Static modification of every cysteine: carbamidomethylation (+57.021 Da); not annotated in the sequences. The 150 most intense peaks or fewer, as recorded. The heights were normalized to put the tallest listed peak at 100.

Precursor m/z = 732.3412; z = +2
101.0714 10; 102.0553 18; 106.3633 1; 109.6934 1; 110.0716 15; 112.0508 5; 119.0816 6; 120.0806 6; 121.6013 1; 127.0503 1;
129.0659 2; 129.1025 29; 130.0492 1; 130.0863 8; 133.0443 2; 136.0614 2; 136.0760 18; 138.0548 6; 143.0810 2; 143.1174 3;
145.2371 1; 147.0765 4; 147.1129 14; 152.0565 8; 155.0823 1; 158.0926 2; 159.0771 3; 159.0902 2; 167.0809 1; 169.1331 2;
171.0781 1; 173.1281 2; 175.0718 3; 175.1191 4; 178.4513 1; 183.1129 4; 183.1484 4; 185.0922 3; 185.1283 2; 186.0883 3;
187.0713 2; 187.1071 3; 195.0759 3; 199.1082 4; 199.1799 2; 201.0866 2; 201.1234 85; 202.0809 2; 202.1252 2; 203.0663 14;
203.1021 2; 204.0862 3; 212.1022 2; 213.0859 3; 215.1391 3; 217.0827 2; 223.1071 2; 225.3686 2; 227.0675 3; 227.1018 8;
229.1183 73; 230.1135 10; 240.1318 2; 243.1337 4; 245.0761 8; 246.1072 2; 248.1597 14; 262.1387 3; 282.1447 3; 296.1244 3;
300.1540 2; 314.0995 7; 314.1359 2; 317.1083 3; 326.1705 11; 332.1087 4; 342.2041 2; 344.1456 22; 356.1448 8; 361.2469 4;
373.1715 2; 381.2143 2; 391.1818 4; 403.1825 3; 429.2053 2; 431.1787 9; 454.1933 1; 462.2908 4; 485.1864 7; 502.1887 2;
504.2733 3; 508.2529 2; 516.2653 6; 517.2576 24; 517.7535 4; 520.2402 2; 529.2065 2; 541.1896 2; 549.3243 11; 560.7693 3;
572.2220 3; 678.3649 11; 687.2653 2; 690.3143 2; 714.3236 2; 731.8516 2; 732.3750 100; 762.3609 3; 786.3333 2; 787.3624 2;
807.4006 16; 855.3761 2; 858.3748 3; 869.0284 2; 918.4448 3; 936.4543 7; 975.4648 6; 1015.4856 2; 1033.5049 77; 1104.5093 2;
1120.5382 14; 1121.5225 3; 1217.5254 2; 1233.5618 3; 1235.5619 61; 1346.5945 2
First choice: VEDSPEEESTLTK (prob. 99%)
Modified residues: none | Calculated monoisotopic mass: 1462.6675 Da | Error: +0.2 ppm | Matched intensity: 62% | Backbone bonds with an ion: 11 of 12 | Protein: Hypoxia up-regulated protein 1 (Hyou1, Q9JKR6) | Protein positions: 564-576 | Taxon: Mus musculus | Precursor neutral mass: 1462.668 Da | Specificity: one end was not made by the enzyme | Order not fixed by the main ion series: V1-E2
Peak assignments:
ion	m/z
immonium E	102.0553
y(1)-H2O	129.1025
y(1)-NH3	130.0863
y(1)	147.1129
int SP-H2O	167.0809
int DS-CO	175.0718
int SP	185.0922
int PE-CO	199.1082
a(2)	201.1234
a(2) isotope	202.1252
int DS	203.0663
int TL	215.1391
int ES	217.0827
int ED-H2O	227.0675
int PE	227.1018
b(2)	229.1183
int ED	245.0761
y(2)	248.1597
int SPE-H2O	296.1244
int EDS-H2O	314.0995
int SPE	314.1359
int EDS	332.1087
b(3)	344.1456
int PEE	356.1448
y(3)	361.2469
a(4)	403.1825
b(4)	431.1787
y(4)	462.2908
int PEEE	485.1864
y(9)-H2O++	508.2529
y(9)++	517.2576
y(5)	549.3243
y(10)++	560.7693
int PEEES	572.2220
y(6)	678.3649
y(7)	807.4006
y(8)-H2O	918.4448
y(8)	936.4543
y(9)-H2O	1015.4856
y(9)	1033.5049
y(10)	1120.5382
y(11)	1235.5619
y(12)-H2O	1346.5945

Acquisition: The material is from Mus musculus. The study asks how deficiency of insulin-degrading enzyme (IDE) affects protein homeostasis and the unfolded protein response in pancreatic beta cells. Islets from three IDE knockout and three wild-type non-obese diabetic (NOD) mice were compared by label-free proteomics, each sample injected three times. Experimental condition: strain: NOD; material: pancreatic islets. The enzyme used for digestion was trypsin. Spectra from timsTOF. Where isotope peaks gave a fragment's charge, it was converted to its singly charged m/z.